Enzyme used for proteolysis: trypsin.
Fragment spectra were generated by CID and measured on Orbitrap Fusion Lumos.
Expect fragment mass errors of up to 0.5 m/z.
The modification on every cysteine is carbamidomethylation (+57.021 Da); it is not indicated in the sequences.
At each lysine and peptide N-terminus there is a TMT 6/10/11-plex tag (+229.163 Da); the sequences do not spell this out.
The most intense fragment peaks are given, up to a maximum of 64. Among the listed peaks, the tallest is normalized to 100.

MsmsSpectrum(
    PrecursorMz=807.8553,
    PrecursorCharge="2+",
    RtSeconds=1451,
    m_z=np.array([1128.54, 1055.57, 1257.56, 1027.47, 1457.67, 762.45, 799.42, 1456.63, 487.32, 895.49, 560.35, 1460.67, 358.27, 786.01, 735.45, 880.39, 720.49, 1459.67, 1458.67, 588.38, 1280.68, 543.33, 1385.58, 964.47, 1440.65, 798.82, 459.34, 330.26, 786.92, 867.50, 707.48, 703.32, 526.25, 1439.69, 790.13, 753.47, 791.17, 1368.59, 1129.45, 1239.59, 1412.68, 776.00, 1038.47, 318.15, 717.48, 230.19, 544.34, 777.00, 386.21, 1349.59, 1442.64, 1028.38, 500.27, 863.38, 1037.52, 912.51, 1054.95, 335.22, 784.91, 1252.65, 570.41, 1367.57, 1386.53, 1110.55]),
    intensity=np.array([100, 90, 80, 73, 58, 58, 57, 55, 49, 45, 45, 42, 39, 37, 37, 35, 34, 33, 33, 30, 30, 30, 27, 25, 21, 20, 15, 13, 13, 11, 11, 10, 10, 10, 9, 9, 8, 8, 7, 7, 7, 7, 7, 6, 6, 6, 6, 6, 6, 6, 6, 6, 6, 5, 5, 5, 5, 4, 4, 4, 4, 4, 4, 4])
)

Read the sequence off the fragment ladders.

A neutral mass of 1613.696 Da follows from the precursor at m/z 807.8553 with charge 2+.

y ions, from the C-terminus, starting at water plus a proton (19.018):
y2 335.22: +316.20 = maybe C(+57.02) + R; order not shown
y ion 720.49: +385.27 = a stretch of undetermined residues
y ion 880.39: +159.90 = C(+57.02)
y ion 1027.47: +147.08 = F
y ion 1128.54: +101.07 = T
y ion 1257.56: +129.02 = E
Whole peptide (MH+) minus the last y ion: 357.14 = Q with the terminal +229.16

From a start of one proton (1.007), the b ions read from the N-terminal end:
b1 358.27: +357.26 = Q with the terminal +229.16
b2 487.32: +129.05 = E
b3 588.38: +101.06 = T
b4 735.45: +147.07 = F
b5 895.49: +160.04 = C(+57.02)
b6 1055.57: +160.08 = C(+57.02)
b8 1280.68: +225.11 = maybe P + Q; order not shown
b9 1440.65: +159.97 = C(+57.02)
Remainder from the last b ion to MH+ minus water: 156.04 = R

Putting the steps together: QETFCC(225.11 Da)CR. This is not a full sequence.

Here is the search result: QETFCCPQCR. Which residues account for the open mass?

225.11 = PQ (calculated 225.111)
Its calculated mass is 1613.695 Da, and the precursor gives 1613.696.

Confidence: very strong
Marked peaks:
318.15	y2-NH3
330.26	a1
335.22	y2
358.27	b1
459.34	a2
487.32	b2
543.33	y4-NH3
544.34	y4-NH3 M+1
560.35	y4 or a3
570.41	b3-H2O
588.38	b3
703.32	y5-NH3
707.48	a4
717.48	b4-H2O
720.49	y5
735.45	b4
798.82	parent-H2O++
863.38	y6-NH3
867.50	a5
880.39	y6
895.49	b5
1027.47	y7
1028.38	y7 M+1
1037.52	b6-H2O
1038.47	b6-NH3
1055.57	b6
1110.55	y8-H2O
1128.54	y8
1129.45	y8 M+1
1239.59	y9-H2O
1252.65	a8
1257.56	y9
1280.68	b8
1412.68	a9
1440.65	b9